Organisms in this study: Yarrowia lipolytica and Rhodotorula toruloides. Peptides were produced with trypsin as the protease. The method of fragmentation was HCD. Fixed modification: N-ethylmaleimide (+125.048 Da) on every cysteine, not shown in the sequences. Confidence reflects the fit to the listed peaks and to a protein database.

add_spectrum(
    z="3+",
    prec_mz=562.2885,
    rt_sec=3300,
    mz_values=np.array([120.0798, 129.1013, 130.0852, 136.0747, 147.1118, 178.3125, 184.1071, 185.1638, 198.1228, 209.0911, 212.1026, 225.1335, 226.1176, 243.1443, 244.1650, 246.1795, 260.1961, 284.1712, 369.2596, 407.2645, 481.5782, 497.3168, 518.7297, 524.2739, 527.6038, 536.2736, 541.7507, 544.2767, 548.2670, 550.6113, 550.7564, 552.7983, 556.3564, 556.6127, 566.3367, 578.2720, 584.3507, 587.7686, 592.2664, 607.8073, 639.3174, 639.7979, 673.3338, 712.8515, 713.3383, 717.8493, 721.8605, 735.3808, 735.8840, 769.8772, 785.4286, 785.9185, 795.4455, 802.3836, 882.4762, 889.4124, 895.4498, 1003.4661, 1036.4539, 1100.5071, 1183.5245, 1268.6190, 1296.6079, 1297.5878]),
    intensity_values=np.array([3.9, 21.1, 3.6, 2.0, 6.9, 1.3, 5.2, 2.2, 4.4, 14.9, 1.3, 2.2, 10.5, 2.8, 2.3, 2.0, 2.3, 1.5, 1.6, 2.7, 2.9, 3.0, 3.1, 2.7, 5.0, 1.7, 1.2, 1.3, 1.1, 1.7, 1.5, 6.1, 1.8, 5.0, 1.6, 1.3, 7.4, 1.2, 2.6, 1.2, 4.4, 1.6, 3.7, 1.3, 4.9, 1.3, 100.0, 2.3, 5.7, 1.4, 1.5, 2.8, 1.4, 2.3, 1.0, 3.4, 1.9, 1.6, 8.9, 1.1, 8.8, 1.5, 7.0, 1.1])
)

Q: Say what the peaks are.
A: y1 (147.1118); y2 (260.1961); y3 (407.2645); y7 (895.4498); y9^2 (607.8073); y10^2 (673.3338); y11^2 (721.8605); y11^3 (481.5782); y12^2 (785.9185); y12^3 (524.2739); b2 (243.1443); b10^2 (639.7979); b11^2 (713.3383); b12^2 (769.8772); y1-18 (129.1013); y1-17 (130.0852); y11-18^2 (712.8515); b2-18 (225.1335); b2-17 (226.1176); precursor-17^3 (556.6127); internal-PMYR (548.2670); imm. F (120.0798); imm. Y (136.0747)

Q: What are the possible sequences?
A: NKPMYRPEFDFIK, near certain